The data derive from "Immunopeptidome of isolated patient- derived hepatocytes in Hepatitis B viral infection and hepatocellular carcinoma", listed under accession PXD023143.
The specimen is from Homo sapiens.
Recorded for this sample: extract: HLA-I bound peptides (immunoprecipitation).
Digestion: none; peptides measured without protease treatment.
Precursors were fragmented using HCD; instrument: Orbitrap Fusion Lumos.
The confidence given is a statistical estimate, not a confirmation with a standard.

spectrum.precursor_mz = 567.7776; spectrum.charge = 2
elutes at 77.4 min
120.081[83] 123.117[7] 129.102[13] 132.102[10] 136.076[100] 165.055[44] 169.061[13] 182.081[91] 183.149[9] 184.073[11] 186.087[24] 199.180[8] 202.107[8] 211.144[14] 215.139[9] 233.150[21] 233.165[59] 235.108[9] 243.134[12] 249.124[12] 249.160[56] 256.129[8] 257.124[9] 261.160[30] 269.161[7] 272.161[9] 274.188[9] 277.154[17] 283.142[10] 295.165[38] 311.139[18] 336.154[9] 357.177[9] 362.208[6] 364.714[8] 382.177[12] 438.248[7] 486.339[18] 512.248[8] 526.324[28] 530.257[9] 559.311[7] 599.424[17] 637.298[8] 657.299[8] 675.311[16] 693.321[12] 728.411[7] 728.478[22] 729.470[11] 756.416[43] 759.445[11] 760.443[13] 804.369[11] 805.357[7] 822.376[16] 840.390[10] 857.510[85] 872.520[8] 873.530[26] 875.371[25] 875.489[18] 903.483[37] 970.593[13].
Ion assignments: 120.081 (Imm-F); 136.076 (Imm-Y); 169.061 (b2-NH3); 182.081 (y1); 186.087 (b2); 257.124 (b3); 277.154 (y2-H2O); 295.165 (y2); 336.154 (int TAY); 382.177 (int AYF); 512.248 (b6-H2O); 530.257 (b6); 675.311 (b7-H2O); 693.321 (b7); 822.376 (b8-H2O); 840.390 (b8)
Best hit: GQATTAYFLY
Match confidence: 0.99
Molecular formula: C54H75N11O16; Precursor mass error: +1.2 ppm; Cleavages seen: 6 of 9; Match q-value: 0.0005; Source protein: HLA class II histocompatibility antigen gamma chain (CD74, P04233); Protein's organism: Homo sapiens; Order taken from the database: G1-Q2, T4-A6